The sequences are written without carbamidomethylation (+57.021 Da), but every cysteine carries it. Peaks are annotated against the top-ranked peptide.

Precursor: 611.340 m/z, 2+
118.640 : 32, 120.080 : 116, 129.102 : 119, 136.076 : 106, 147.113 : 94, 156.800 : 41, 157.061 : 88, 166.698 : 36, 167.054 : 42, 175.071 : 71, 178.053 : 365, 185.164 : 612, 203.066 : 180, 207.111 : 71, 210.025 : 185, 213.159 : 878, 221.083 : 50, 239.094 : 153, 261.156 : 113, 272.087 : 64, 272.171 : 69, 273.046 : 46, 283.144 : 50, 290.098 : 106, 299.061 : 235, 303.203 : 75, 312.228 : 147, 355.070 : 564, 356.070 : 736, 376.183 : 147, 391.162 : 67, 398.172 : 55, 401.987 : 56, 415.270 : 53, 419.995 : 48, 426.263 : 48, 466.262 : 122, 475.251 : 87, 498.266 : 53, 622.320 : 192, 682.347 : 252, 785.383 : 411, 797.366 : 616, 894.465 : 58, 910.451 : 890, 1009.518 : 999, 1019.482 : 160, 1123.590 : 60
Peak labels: [(147.113, "y1 +K"), (303.203, "y2 +K[Formyl]"), (466.262, "y3 +Y"), (797.366, "y6 +DTD"), (910.451, "y7 +L"), (1009.518, "y8 +V"), (213.159, "b2 +VL"), (312.228, "b3 +V"), (129.102, "y1-H2O"), (185.164, "a2"), (136.076, "immonium Y")]
Ranked matches: {"VLVLDTDYK[Formyl]K": "90%"}
Mods: formylation on K9
Chemical formula: C56H92N12O18
Calculated monoisotopic mass: 1220.6653 Da
Intensity explained: 47%
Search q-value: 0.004
Source protein: Beta-lactoglobulin (LGB, P02754)
Residues: 108-117
Order not fixed by the main ion series: V1-L2, D5-D7

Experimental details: Sample from Mus musculus. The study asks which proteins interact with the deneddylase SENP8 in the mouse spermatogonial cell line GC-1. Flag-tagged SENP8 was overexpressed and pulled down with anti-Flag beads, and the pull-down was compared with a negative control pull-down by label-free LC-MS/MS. Recorded for this sample: strain: GC-1 spermatogonial cell line; material: cell lysate; genotype: Flag-SENP8 overexpression; extract: anti-Flag immunoprecipitation, in-gel digest. Proteins were digested with trypsin. The instrument in this experiment was Orbitrap Fusion Lumos. Fragment m/z values are singly charged equivalents where a charge could be assigned, and as recorded otherwise.